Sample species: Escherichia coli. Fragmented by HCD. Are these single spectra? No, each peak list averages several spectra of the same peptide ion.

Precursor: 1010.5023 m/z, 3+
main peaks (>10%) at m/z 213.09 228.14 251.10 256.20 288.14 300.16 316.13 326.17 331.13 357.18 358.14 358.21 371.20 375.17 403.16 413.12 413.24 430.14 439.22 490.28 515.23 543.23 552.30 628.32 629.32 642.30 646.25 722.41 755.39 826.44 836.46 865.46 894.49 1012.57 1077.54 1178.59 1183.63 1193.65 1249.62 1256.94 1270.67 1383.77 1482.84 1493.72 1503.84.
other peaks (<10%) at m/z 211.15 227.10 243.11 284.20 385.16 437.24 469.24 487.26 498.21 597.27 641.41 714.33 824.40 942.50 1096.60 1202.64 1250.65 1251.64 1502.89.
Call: KEDEEGFQRCPDIVLSSFLNGLIYEK - 90%
PTMs: none; Calculated monoisotopic mass: 3028.4852 Da; Share of listed intensity explained: 23%; Species: Escherichia coli; Order not fixed by the main ion series: K1-E5, G6-I13, F18-L19, G21-L22, Y24-K26
Peak annotations:
ion	m/z
internal GLI	284.20
b5^2	316.13
internal PDI	326.17
y3	439.22
y4	552.30
y6	722.41
y7	836.46
y9	1096.60
y10	1183.63
y11	1270.67
y12	1383.77
y13	1482.84